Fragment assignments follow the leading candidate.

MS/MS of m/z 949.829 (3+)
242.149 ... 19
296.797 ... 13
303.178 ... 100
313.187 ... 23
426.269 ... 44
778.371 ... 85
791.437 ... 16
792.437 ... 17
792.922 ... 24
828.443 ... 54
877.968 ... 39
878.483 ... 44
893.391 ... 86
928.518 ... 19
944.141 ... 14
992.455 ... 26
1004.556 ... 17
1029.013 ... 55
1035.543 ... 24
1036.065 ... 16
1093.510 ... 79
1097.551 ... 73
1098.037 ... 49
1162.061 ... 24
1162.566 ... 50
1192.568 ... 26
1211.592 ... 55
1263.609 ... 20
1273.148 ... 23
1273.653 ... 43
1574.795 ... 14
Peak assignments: y2 +QR 303.18, y7 778.37, y8 +D 893.39, y9 +V 992.46, y10 +T 1093.51, y11 +V 1192.57, y12 +A 1263.61, y15 +TPI 1574.80, y20^2 1029.01, y21^2 +H 1097.55, y22^2 +E 1162.06, y23^2 +V 1211.59, b3 +VAA 242.15, b4 +A 313.19, b5 +L 426.27, b8 +VEH 791.44, b10 +GR 1004.56, b13 +PGD 1273.65, b16^2 +TPI 792.92, b17^2 +A 828.44, b18^2 +V 877.97, b21^2 +TVD 1035.54, b26^2 1273.15, parent-17^3 944.14, y22^2+i 1162.57
Peptide candidates: {"VAAALVEHGRPGDTPIAVTVDGTTTDQR": "confident"}
Mods: none; Cleavages seen: 15 of 27; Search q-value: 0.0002; Protein's organism: Frankia alni

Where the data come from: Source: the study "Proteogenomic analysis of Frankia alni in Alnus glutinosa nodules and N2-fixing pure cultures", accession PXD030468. Species sampled: Frankia alni. Pellets lysed in LDS buffer with bead-beating, short SDS-PAGE, single-band in-gel reduction, iodoacetamide alkylation and trypsin digestion. NanoLC C18 60 min gradient on a Q Exactive HF, Top20 data-dependent acquisition, spectral counting. Experimental condition: strain: ACN14a. The protease used was trypsin. Instrument for these spectra: Q Exactive HF.